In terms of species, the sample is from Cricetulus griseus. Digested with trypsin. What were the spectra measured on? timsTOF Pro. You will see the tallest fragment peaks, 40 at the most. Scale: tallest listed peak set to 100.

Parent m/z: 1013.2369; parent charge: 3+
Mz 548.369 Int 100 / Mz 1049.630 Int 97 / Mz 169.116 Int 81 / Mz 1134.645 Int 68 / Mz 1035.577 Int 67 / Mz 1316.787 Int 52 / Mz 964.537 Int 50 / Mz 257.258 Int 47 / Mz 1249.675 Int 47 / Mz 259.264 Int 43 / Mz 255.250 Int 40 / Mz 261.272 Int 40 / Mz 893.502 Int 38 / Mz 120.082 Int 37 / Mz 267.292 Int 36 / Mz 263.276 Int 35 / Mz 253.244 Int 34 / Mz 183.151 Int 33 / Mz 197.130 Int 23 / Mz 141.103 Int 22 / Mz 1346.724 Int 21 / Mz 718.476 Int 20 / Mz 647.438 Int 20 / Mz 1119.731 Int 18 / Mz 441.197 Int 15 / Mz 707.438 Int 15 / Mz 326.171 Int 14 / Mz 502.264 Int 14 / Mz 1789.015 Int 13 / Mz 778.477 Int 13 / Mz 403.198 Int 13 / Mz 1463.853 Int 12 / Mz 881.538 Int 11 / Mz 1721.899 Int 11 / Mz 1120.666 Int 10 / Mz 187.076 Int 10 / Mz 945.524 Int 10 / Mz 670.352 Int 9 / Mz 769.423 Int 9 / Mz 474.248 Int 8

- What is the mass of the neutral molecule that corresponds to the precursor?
  Using (m/z − 1.00728) × 3, the mass is 3036.689 Da.

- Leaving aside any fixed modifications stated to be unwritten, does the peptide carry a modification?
  Yes, namely a TMTpro tag on the N-terminus and a TMTpro tag on K24.

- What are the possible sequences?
  [+304.2071]-IAAFADAAVDPIDFPVAPAYAVPK[+304.2071]
Probability: 0.99
Lower-ranked matches: nothing close

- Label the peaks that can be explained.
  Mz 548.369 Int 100 [y2] / Mz 1049.630 Int 97 [y7] / Mz 169.116 Int 81 [?] / Mz 1134.645 Int 68 [b9] / Mz 1035.577 Int 67 [b8] / Mz 1316.787 Int 52 [y10] / Mz 964.537 Int 50 [b7] / Mz 257.258 Int 47 [?] / Mz 1249.675 Int 47 [b10] / Mz 259.264 Int 43 [?] / Mz 255.250 Int 40 [?] / Mz 261.272 Int 40 [?] / Mz 893.502 Int 38 [b6] / Mz 120.082 Int 37 [Imm-F] / Mz 267.292 Int 36 [?] / Mz 263.276 Int 35 [?] / Mz 253.244 Int 34 [?] / Mz 183.151 Int 33 [?] / Mz 197.130 Int 23 [?] / Mz 141.103 Int 22 [?] / Mz 1346.724 Int 21 [b11] / Mz 718.476 Int 20 [y4] / Mz 647.438 Int 20 [y3] / Mz 1119.731 Int 18 [?] / Mz 441.197 Int 15 [internal-DPID] / Mz 707.438 Int 15 [b4] / Mz 326.171 Int 14 [internal-DPI] / Mz 502.264 Int 14 [internal-PAYAV] / Mz 1789.015 Int 13 [y14] / Mz 778.477 Int 13 [b5] / Mz 403.198 Int 13 [internal-APAY] / Mz 1463.853 Int 12 [y11] / Mz 881.538 Int 11 [y5] / Mz 1721.899 Int 11 [b14] / Mz 1120.666 Int 10 [y8] / Mz 187.076 Int 10 [?] / Mz 945.524 Int 10 [?] / Mz 670.352 Int 9 [?] / Mz 769.423 Int 9 [?] / Mz 474.248 Int 8 [?]